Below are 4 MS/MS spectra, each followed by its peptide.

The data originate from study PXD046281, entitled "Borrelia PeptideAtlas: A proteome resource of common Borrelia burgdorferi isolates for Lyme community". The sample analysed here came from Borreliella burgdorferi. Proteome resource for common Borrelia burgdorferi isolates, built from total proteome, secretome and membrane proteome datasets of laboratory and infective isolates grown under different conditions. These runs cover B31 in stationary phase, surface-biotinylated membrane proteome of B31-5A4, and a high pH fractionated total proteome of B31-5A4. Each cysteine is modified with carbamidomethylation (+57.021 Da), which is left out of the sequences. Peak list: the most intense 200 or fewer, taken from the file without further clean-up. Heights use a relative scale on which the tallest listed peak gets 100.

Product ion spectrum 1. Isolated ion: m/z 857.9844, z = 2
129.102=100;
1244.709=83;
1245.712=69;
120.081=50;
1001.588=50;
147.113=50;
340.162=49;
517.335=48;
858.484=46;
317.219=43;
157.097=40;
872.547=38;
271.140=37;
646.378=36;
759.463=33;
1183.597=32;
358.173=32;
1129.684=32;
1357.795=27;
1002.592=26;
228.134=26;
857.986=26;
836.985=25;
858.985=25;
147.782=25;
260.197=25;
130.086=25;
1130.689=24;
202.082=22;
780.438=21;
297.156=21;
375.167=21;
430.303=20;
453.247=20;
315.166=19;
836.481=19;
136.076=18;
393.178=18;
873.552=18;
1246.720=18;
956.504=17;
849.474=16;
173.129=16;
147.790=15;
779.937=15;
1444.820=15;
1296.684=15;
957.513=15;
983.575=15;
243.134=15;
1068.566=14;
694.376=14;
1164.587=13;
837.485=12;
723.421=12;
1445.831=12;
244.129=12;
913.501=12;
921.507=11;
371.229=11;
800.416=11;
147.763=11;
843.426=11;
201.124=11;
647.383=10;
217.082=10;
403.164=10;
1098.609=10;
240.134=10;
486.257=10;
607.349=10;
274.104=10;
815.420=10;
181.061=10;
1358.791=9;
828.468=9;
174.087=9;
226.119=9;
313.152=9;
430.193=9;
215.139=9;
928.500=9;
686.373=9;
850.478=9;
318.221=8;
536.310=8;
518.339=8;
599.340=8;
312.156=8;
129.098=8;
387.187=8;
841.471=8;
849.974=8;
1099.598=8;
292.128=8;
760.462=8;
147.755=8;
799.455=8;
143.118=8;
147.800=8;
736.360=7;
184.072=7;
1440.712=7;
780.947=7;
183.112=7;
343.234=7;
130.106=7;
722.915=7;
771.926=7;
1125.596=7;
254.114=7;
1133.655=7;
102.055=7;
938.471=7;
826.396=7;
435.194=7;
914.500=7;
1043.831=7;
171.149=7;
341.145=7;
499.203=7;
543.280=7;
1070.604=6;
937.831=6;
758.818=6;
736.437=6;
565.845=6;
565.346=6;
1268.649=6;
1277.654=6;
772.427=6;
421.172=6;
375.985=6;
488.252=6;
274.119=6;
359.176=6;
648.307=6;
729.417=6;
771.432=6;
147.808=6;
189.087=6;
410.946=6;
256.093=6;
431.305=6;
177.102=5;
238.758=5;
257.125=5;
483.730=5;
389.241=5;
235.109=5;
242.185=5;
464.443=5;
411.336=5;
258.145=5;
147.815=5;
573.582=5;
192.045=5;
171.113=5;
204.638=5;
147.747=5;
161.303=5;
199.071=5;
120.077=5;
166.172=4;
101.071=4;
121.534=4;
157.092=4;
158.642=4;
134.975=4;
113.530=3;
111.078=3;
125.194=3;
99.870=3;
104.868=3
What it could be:
- [+42.0106]-IN[+0.9840]SIDKELIESLGLK	90%
Ions assigned: 102.06 [immonium E] | 129.10 [y(1)-H2O] | 130.09 [y(1)-NH3] | 130.11 [y(1)-H2O 13C] | 143.12 [int LG-CO] | 147.11 [y(1)] | 171.11 [int LG] | 173.13 [int SI-CO] | 183.11 [int SI-H2O] | 189.09 [int ES-CO] | 199.07 [int ES-H2O] | 201.12 [int SI] | 217.08 [int ES] | 240.13 [int KE-H2O] | 242.19 [y(2)-H2O] | 243.13 [a(2)] | 244.13 [int DK] | 258.15 [int KE] | 260.20 [y(2)] | 317.22 [y(3)] | 318.22 [y(3) 13C] | 371.23 [y(7)-H2O 2+] | 387.19 [int ESLG] | 430.30 [y(4)] | 431.31 [y(4) 13C] | 486.26 [int IDKE] | 517.34 [y(5)] | 518.34 [y(5) 13C] | 565.35 [y(10) 2+] | 565.85 [y(10) 2+ 13C] | 646.38 [y(6)] | 647.38 [y(6) 13C] | 722.92 [y(13) 2+] | 723.42 [y(13) 2+ 13C] | 759.46 [y(7)] | 760.46 [y(7) 13C] | 771.43 [y(14)-H2O 2+] | 771.93 [y(14)-NH3 2+] | 772.43 [y(14)-NH3 2+ 13C] | 780.44 [y(14) 2+] | 780.95 [y(14) 2+ 13C] | 857.99 [precursor 2+] | 858.48 [precursor 2+ 13C] | 858.99 [precursor 2+ 13C2] | 872.55 [y(8)] | 873.55 [y(8) 13C] | 928.50 [a(8)] | 956.50 [b(8)] | 957.51 [b(8) 13C] | 983.58 [y(9)-H2O] | 1001.59 [y(9)] | 1002.59 [y(9) 13C] | 1129.68 [y(10)] | 1130.69 [y(10) 13C] | 1244.71 [y(11)] | 1245.71 [y(11) 13C] | 1246.72 [y(11) 13C2] | 1357.80 [y(12)] | 1358.79 [y(12) 13C] | 1444.82 [y(13)] | 1445.83 [y(13) 13C]

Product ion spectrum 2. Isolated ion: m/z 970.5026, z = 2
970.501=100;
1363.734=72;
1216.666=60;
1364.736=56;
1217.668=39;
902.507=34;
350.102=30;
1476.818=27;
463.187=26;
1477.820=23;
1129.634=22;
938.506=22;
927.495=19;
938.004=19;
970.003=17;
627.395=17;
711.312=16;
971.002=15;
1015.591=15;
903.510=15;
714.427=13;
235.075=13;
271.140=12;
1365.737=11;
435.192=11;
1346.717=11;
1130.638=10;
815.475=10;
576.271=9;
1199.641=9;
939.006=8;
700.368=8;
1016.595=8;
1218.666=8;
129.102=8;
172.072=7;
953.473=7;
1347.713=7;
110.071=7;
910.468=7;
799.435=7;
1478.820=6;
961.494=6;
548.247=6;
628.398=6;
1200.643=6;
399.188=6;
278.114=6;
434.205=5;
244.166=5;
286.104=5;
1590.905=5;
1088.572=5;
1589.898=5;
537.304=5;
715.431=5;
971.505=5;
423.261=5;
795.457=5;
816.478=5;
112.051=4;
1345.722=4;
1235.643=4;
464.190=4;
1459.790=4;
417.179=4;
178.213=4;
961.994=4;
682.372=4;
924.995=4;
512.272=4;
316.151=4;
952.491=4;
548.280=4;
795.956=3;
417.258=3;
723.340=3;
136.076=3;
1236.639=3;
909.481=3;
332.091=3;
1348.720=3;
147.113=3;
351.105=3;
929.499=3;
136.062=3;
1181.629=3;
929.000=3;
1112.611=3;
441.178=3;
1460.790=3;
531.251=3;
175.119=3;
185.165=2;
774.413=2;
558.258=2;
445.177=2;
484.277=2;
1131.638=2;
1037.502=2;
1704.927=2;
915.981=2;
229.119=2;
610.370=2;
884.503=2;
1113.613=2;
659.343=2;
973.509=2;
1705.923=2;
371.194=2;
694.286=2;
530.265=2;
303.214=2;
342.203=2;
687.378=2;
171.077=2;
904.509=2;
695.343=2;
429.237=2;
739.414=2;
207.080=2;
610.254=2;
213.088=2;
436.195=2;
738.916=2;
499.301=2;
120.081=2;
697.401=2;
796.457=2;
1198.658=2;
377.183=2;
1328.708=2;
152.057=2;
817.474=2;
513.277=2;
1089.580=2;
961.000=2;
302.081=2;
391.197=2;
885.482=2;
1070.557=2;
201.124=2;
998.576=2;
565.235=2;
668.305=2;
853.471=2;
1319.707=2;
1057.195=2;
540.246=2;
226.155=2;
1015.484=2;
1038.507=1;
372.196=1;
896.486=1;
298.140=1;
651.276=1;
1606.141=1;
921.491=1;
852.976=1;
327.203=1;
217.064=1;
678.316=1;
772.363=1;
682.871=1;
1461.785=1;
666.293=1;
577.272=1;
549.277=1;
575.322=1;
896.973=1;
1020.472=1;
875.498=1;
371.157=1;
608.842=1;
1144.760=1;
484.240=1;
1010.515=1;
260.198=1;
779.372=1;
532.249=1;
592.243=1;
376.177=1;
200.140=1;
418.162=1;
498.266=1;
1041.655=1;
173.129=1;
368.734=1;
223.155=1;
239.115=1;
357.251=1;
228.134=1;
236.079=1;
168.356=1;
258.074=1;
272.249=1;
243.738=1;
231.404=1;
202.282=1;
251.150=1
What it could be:
- M[+15.9949]SDLLFSNLSTSPLNRK picked at isotope +1	99%
Ions assigned: 120.08 [immonium F] | 129.10 [y(1)-H2O] | 147.11 [y(1)] | 171.08 [b(2)-CH4SO] | 173.13 [int LS-CO] | 200.14 [int NL-CO] | 201.12 [int LS] | 207.08 [a(2)] | 217.06 [b(2)-H2O] | 228.13 [int NL] | 229.12 [int DL] | 235.08 [b(2)] | 236.08 [b(2) 13C] | 286.10 [b(3)-CH4SO] | 298.14 [int SDL-H2O] | 303.21 [y(2)] | 316.15 [int SDL] | 332.09 [b(3)-H2O] | 342.20 [int DLL] | 350.10 [b(3)] | 351.11 [b(3) 13C] | 399.19 [b(4)-CH4SO] | 417.26 [y(3)] | 429.24 [int SDLL] | 435.19 [a(4)] | 436.20 [a(4) 13C] | 445.18 [b(4)-H2O] | 463.19 [b(4)] | 464.19 [b(4) 13C] | 512.27 [b(5)-CH4SO] | 513.28 [b(5)-CH4SO 13C] | 548.28 [a(5)] | 549.28 [a(5) 13C] | 558.26 [b(5)-H2O] | 576.27 [b(5)] | 577.27 [b(5) 13C] | 608.84 [y(11) 2+] | 610.37 [y(5)-NH3] | 627.40 [y(5)] | 628.40 [y(5) 13C] | 659.34 [b(6)-CH4SO] | 682.37 [y(12) 2+] | 682.87 [y(12) 2+ 13C] | 695.34 [a(6)] | 697.40 [y(6)-NH3] | 714.43 [y(6)] | 715.43 [y(6) 13C] | 723.34 [b(6)] | 738.92 [y(13) 2+] | 739.41 [y(13) 2+ 13C] | 795.46 [y(14) 2+] | 795.96 [y(14) 2+ 13C] | 796.46 [y(14) 2+ 13C2] | 815.48 [y(7)] | 816.48 [y(7) 13C] | 817.47 [y(7) 13C2] | 852.98 [y(15) 2+] | 853.47 [y(15) 2+ 13C] | 884.50 [y(8)-H2O] | 885.48 [y(8)-NH3] | 896.49 [y(16) 2+] | 896.97 [y(16) 2+ 13C] | 902.51 [y(8)] | 903.51 [y(8) 13C] | 904.51 [y(8) 13C2] | 938.00 [precursor-CH4SO 2+] | 938.51 [precursor-CH4SO 2+ 13C] | 939.01 [precursor-CH4SO 2+ 13C2] | 961.00 [precursor-H2O 2+] | 961.49 [precursor-NH3 2+] | 961.99 [precursor-NH3 2+ 13C] | 970.00 [precursor 2+] | 970.50 [precursor 2+ 13C] | 971.00 [precursor 2+ 13C2] | 971.51 [precursor 2+ 13C3] | 973.51 [b(9)-CH4SO] | 1015.59 [y(9)] | 1016.60 [y(9) 13C] | 1020.47 [b(9)-NH3] | 1037.50 [b(9)] | 1038.51 [b(9) 13C] | 1112.61 [y(10)-NH3] | 1113.61 [y(10)-NH3 13C] | 1129.63 [y(10)] | 1130.64 [y(10) 13C] | 1131.64 [y(10) 13C2] | 1198.66 [y(11)-H2O] | 1199.64 [y(11)-NH3] | 1200.64 [y(11)-NH3 13C] | 1216.67 [y(11)] | 1217.67 [y(11) 13C] | 1218.67 [y(11) 13C2] | 1345.72 [y(12)-H2O] | 1346.72 [y(12)-NH3] | 1347.71 [y(12)-NH3 13C] | 1348.72 [y(12)-NH3 13C2] | 1363.73 [y(12)] | 1364.74 [y(12) 13C] | 1365.74 [y(12) 13C2] | 1459.79 [y(13)-NH3] | 1460.79 [y(13)-NH3 13C] | 1461.79 [y(13)-NH3 13C2] | 1476.82 [y(13)] | 1477.82 [y(13) 13C] | 1478.82 [y(13) 13C2] | 1589.90 [y(14)] | 1590.91 [y(14) 13C] | 1704.93 [y(15)] | 1705.92 [y(15) 13C]

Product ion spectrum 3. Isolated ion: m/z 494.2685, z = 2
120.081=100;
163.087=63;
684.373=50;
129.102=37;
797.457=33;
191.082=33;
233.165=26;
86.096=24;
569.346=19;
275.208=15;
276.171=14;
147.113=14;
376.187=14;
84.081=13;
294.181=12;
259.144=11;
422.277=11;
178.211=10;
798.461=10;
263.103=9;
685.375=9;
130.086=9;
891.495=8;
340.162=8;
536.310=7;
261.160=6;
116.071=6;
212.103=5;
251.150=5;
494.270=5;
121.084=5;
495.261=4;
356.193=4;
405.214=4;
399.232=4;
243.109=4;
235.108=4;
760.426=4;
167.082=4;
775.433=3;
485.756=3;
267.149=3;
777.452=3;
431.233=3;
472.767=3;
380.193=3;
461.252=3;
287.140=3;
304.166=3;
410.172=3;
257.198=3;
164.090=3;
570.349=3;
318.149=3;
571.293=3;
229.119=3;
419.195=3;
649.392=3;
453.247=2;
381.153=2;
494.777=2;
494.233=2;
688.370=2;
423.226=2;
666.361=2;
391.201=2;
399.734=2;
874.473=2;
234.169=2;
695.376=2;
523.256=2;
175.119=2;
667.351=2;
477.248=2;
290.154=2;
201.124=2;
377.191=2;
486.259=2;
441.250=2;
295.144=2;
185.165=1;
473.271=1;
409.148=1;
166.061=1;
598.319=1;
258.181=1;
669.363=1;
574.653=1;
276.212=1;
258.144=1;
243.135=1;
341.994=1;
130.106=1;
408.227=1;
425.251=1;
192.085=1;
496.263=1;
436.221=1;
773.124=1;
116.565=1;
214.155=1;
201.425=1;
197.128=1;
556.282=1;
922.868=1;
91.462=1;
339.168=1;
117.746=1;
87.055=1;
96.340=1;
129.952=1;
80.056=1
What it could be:
- [+42.0106]-FLDFFKK picked at isotope +1	90%
Ions assigned: 84.08 [immonium K-NH3] | 86.10 [immonium L/I] | 120.08 [immonium F] | 121.08 [immonium F 13C] | 129.10 [y(1)-H2O] | 130.09 [y(1)-NH3] | 130.11 [y(1)-H2O 13C] | 147.11 [y(1)] | 201.12 [int LD-CO] | 229.12 [int LD] | 235.11 [int DF-CO] | 257.20 [y(2)-H2O] | 258.18 [y(2)-NH3] | 263.10 [int DF] | 267.15 [int FF-CO] | 275.21 [y(2)] | 276.17 [int FK] | 276.21 [y(2) 13C] | 295.14 [int FF] | 376.19 [int LDF] | 377.19 [int LDF 13C] | 399.23 [y(6) 2+] | 399.73 [y(6) 2+ 13C] | 410.17 [int DFF] | 422.28 [y(3)] | 523.26 [int LDFF] | 569.35 [y(4)] | 570.35 [y(4) 13C] | 666.36 [y(5)-H2O] | 667.35 [y(5)-NH3] | 684.37 [y(5)] | 685.38 [y(5) 13C] | 797.46 [y(6)] | 798.46 [y(6) 13C]

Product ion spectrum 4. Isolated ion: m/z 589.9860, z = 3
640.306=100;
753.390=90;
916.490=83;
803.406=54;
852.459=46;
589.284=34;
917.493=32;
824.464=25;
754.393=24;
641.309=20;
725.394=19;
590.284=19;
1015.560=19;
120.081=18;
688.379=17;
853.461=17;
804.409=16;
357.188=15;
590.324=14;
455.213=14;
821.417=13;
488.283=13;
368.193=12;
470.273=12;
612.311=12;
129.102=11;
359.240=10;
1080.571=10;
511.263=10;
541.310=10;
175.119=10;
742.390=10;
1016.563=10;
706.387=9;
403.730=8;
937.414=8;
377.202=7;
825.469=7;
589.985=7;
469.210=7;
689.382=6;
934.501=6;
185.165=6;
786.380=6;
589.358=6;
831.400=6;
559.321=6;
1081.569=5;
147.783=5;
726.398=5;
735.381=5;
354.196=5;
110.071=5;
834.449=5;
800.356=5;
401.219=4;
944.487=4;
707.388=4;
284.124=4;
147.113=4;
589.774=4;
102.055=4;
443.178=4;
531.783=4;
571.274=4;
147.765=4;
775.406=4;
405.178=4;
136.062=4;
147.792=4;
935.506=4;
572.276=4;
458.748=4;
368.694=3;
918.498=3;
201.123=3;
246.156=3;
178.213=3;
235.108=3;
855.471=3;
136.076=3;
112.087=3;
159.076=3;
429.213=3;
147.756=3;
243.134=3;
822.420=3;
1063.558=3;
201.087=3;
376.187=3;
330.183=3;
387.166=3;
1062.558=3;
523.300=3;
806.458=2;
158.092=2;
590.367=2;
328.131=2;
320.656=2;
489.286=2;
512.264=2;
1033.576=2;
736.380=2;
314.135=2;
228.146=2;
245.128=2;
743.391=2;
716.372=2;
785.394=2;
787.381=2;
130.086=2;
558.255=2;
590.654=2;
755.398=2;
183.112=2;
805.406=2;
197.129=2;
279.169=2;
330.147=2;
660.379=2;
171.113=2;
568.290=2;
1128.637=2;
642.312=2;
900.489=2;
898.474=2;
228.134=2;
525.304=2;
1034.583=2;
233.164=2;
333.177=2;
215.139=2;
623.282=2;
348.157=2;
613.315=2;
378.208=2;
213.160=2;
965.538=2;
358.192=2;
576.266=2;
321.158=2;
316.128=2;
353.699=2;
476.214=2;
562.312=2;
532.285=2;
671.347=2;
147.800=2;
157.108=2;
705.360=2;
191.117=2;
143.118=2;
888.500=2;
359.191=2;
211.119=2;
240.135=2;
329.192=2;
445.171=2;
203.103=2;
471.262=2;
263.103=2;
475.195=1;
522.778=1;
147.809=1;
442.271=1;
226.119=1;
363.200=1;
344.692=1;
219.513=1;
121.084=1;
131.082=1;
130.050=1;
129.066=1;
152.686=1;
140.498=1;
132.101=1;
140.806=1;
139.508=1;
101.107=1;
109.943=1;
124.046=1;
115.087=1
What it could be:
- [+42.0106]-KNRSSTSIVINESYK	90%
Ions assigned: 101.11 [immonium K] | 102.06 [immonium E] | 112.09 [immonium R-NH3] | 129.10 [y(1)-H2O] | 130.09 [y(1)-NH3] | 136.08 [immonium Y] | 143.12 [a(1)] | 147.11 [y(1)] | 171.11 [b(1)] | 183.11 [int SI-H2O] | 185.17 [int IV-CO] | 201.12 [int SI] | 213.16 [int IV] | 228.13 [int IN] | 320.66 [y(5) 2+] | 321.16 [y(5) 2+ 13C] | 358.19 [int NRS] | 368.19 [y(6)-H2O 2+] | 368.69 [y(6)-H2O 2+ 13C] | 377.20 [y(6) 2+] | 458.75 [b(8) 2+] | 511.26 [b(4)-NH3] | 512.26 [b(4)-NH3 13C] | 568.29 [y(10)-H2O 2+] | 589.99 [precursor 3+] | 590.32 [precursor 3+ 13C] | 590.65 [precursor 3+ 13C2] | 612.31 [y(11)-NH3 2+] | 623.28 [y(5)-NH3] | 640.31 [y(5)] | 641.31 [y(5) 13C] | 642.31 [y(5) 13C2] | 688.38 [a(6)] | 689.38 [a(6) 13C] | 716.37 [b(6)] | 735.38 [y(6)-H2O] | 736.38 [y(6)-H2O 13C] | 742.39 [y(13) 2+] | 753.39 [y(6)] | 754.39 [y(6) 13C] | 755.40 [y(6) 13C2] | 775.41 [a(7)] | 785.39 [b(7)-H2O] | 786.38 [b(7)-NH3] | 787.38 [b(7)-NH3 13C] | 803.41 [b(7)] | 804.41 [b(7) 13C] | 805.41 [b(7) 13C2] | 834.45 [y(7)-H2O] | 852.46 [y(7)] | 853.46 [y(7) 13C] | 888.50 [a(8)] | 898.47 [b(8)-H2O] | 916.49 [b(8)] | 917.49 [b(8) 13C] | 918.50 [b(8) 13C2] | 965.54 [y(8)] | 1015.56 [b(9)] | 1016.56 [b(9) 13C] | 1128.64 [b(10)]